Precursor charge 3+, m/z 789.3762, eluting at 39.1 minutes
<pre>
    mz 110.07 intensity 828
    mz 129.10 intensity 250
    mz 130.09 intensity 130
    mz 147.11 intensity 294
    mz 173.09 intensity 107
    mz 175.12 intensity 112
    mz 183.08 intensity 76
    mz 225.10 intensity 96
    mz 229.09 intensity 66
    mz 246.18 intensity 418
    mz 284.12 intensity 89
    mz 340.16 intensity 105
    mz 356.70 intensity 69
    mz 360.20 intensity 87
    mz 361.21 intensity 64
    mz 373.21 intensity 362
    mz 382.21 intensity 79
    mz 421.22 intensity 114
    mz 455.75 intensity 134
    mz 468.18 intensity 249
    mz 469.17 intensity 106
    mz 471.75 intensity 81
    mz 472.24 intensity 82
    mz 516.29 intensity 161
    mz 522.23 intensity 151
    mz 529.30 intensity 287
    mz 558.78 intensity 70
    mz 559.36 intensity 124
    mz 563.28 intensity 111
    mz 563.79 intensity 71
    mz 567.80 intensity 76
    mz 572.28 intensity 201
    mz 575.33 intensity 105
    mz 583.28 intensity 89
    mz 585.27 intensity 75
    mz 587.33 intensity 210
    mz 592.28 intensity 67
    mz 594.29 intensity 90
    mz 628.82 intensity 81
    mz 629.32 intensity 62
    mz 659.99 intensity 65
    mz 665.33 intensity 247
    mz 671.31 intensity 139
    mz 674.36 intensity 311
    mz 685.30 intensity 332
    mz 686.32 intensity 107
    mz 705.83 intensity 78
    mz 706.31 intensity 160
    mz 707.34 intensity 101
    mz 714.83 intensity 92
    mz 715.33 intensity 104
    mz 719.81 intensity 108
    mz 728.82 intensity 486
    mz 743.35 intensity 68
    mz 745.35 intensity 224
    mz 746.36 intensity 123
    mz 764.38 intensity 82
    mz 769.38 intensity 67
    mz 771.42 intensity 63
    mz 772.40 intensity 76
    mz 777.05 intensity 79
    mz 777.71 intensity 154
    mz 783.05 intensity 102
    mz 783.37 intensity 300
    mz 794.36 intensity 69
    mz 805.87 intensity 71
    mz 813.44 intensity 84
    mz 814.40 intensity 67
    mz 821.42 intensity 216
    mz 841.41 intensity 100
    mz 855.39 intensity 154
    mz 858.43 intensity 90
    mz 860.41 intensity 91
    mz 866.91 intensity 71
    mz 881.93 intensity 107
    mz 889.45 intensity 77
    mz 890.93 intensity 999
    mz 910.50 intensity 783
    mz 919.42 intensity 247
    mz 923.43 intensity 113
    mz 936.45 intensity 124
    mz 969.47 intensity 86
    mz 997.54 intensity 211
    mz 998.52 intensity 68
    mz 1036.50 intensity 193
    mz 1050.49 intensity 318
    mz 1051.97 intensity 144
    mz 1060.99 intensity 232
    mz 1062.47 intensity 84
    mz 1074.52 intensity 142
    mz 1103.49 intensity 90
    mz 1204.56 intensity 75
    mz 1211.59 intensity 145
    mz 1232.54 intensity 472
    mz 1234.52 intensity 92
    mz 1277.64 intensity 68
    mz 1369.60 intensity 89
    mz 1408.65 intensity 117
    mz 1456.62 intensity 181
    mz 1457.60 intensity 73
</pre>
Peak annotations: 147.11 = y1, 246.18 = y2, 361.21 = y3, 529.30 = y5, 813.44 = y8, 910.50 = y9, 455.75 = y9²⁺, 997.54 = y10, 567.80 = y11²⁺, 665.33 = y18³⁺, 715.33 = b5, 1103.49 = b9, 1232.54 = b10, 1369.60 = b11, 685.30 = b11²⁺, 1456.62 = b12, 728.82 = b12²⁺, 855.39 = b15²⁺, 919.42 = b16²⁺, 1060.99 = b19²⁺, 129.10 = y1-H2O, 130.09 = y1-NH3, 719.81 = b12-H2O²⁺, 1051.97 = b19-H2O²⁺, 783.37 = precursor-H2O³⁺, 284.12 = int(PAD), 382.21 = int(PGVQ), 110.07 = imm(H)
Candidates:
1. AWDWRETGTEHSPGVQPADVK (confident)
PTMs: none | Elemental formula: C104H152N30O34 | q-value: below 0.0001 | Organism: Mus musculus | Stretches of unproven order: A1-D3, W4-R5, E6-T9, G14-V15, P17-A18

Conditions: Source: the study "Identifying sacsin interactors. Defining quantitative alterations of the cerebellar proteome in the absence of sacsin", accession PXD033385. The study covers Homo sapiens and Mus musculus. The study asks what sacsin, the protein lost in the neurodegenerative ataxia ARSACS, does in neurons. Endogenous sacsin was immunoprecipitated from SH-SY5Y cells differentiated into neurons, with SACS knockout cells as the negative control, to find its interactors. Label-free proteomics compared cerebella of 5-month-old Sacs knockout and wild-type mice (3 each, each injected twice). Digestion enzyme: trypsin. Fragment ions were generated by HCD.